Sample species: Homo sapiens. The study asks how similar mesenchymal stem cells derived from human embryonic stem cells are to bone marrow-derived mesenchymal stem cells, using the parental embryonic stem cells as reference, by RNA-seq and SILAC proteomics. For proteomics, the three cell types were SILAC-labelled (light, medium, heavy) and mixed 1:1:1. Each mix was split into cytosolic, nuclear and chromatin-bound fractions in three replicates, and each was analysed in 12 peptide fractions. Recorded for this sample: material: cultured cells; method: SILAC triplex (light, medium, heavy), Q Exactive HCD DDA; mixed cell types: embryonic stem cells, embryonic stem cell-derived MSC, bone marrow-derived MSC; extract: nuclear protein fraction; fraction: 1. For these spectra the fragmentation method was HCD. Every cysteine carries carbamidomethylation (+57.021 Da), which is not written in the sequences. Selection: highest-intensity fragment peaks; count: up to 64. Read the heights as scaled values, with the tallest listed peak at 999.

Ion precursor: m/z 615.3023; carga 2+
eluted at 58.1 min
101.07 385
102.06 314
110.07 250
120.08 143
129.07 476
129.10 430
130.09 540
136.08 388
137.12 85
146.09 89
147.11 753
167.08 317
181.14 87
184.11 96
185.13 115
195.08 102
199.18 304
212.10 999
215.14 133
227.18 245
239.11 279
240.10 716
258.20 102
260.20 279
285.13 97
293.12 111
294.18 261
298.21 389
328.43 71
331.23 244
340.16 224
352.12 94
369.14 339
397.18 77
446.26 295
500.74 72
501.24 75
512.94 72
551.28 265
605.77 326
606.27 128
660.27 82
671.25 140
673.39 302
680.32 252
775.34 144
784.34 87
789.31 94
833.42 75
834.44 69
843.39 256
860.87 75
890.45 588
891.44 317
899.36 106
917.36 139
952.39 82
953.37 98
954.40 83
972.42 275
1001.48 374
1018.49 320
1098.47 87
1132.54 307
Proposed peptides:
1. PNQGCNLDAIK 99%
Modifications: only the fixed ones
Calculated monoisotopic mass: 1228.5870 Da
Precursor error: +2.5 ppm
Explained intensity: 47%
Bond coverage: 10 of 10
Source protein: Collagen alpha-1(I) chain (COL1A1, P02452)
Location: 1278-1288
Species: Homo sapiens
Measured neutral mass: 1228.590 Da
Labelled peaks:
- 147.11: y(1)
- 260.20: y(2)
- 331.23: y(3)
- 446.26: y(4)
- 673.39: y(6)
- 833.42: y(7)
- 890.45: y(8)
- 1018.49: y(9)
- 1132.54: y(10)
- 212.10: b(2)
- 340.16: b(3)
- 397.18: b(4)
- 671.25: b(6)
- 784.34: b(7)
- 899.36: b(8)
- 129.10: y(1)-H2O
- 130.09: y(1)-NH3
- 1001.48: y(9)-NH3
- 500.74: y(9)-H2O++
- 501.24: y(9)-NH3++
- 195.08: b(2)-NH3
- 952.39: b(9)-H2O
- 953.37: b(9)-NH3
- 184.11: a(2)
- 185.13: internal AI
- 101.07: immonium Q